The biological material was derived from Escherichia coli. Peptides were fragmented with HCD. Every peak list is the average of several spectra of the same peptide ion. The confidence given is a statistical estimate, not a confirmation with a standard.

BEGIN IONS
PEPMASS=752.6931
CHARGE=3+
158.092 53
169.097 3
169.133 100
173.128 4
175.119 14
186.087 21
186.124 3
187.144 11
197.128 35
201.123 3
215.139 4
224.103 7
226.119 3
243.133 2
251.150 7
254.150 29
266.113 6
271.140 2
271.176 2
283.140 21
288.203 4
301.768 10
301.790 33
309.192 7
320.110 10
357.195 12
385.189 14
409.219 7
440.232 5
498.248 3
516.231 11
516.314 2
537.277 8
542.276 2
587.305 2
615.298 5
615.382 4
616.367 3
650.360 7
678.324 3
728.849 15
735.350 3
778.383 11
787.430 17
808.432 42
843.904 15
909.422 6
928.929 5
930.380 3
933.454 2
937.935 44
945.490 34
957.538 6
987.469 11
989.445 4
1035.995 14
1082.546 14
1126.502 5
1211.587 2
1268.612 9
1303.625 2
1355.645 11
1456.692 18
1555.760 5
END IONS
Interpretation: NAPVGMMVTSGEHHGTLQSFR
ID confidence: 99%
Modifications: none
Theoretical neutral mass: 2255.0576 Da
Bond coverage: 17 of 20
Source protein: L-rhamnonate dehydratase (rhmD, P77215)
Residues: 265-285
Protein's organism: Escherichia coli
Order not shown by the fragments: N1-A2, G15-T16, S19-F20
Marked peaks:
ion	m/z
a2	158.092
int(AP)	169.097
int(PV-CO)	169.133
int(VT-CO)	173.128
y1	175.119
b2	186.087
int(TL-CO)	187.144
int(PV)	197.128
int(VT)	201.123
int(TL)	215.139
int(PVG)	254.150
b3-NH3	266.113
b3	283.140
int(GMM)	320.110
int(PVGM)	385.189
y3	409.219
int(PVGMM)	516.231
y4	537.277
int(PVGMMV)	615.298
y5	650.360
y12^2	678.324
y13^2	728.849
y14^2	778.383
y7	808.432
y15^2	843.904
y16^2	909.422
y17-H2O^2	928.929
y17^2	937.935
y8	945.490
y18^2	987.469
y19^2	1035.995
y9	1082.546
y10	1211.587
y11	1268.612
y12	1355.645
y13	1456.692
y14	1555.760